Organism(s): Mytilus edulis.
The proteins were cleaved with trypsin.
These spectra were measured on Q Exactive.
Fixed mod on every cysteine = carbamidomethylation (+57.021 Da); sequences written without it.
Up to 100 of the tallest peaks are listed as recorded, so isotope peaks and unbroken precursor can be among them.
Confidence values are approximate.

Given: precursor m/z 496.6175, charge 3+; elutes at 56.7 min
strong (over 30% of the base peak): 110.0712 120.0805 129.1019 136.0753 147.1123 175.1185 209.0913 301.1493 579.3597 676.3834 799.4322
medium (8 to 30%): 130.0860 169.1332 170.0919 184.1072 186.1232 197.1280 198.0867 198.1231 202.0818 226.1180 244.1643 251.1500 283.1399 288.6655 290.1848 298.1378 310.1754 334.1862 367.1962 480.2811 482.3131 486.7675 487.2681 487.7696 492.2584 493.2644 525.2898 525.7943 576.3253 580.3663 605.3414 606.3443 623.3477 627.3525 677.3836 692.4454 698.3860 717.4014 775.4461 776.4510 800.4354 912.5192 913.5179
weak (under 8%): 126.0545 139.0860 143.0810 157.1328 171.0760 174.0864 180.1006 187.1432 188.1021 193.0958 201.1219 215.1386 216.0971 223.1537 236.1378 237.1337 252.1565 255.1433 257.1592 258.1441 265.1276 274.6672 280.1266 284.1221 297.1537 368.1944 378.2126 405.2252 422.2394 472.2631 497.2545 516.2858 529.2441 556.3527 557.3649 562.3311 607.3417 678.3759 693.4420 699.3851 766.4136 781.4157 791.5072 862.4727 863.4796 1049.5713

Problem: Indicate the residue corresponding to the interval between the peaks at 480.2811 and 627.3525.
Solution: The spacing of 147.0714 matches phenylalanine (F), whose residue mass is 147.0684.

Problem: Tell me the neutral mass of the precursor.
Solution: A neutral mass of 1486.831 Da follows from (m/z − 1.00728) × 3.

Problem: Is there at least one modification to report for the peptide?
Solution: Modifications to report: none.

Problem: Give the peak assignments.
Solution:
147.11 y_1
310.18 y_2
367.20 y_3
480.28 y_4
627.35 y_5
698.39 y_6
799.43 y_7
912.52 y_8
1049.57 y_9
525.29 y_9++
623.35 y_11++
576.33 b_5
288.67 b_5++
129.10 y_1-H2O
130.09 y_1-NH3
781.42 y_7-H2O
516.29 y_9-H2O++
226.12 b_2-NH3
422.24 b_4-NH3
334.19 internal-PVH
110.07 immonium H
120.08 immonium F
136.08 immonium Y
525.79 y_9++ 13C
699.39 y_6 13C
800.44 y_7 13C
913.52 y_8 13C

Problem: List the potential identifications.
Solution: NKPVHLTAFIGYK, near certain

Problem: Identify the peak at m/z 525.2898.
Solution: Peak at m/z 525.2898, assigned y_9++: the last 9 residues (HLTAFIGYK), charge 2+.

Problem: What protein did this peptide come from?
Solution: RP-L3e (MEDL_31145, A0A8S3S6J4), residues 38 to 50.

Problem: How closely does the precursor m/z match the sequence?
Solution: Calculation gives m/z 496.6172, hence an error of +0.7 ppm.